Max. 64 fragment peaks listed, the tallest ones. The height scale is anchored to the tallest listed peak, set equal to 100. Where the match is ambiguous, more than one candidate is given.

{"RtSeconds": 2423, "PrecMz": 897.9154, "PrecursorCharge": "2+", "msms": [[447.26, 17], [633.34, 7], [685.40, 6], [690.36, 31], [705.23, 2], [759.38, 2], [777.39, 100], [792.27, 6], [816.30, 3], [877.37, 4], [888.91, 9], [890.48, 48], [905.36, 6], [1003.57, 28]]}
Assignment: none found
Measured neutral mass: 1793.816 Da

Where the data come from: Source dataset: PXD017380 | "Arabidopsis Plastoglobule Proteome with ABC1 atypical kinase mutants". Sample source (organism): Arabidopsis thaliana. Recorded for this sample: strain: Col-0; time: 2.5 weeks growth; medium: soil, 16 hour photoperiod. Protease used: trypsin. Measured on Q Exactive.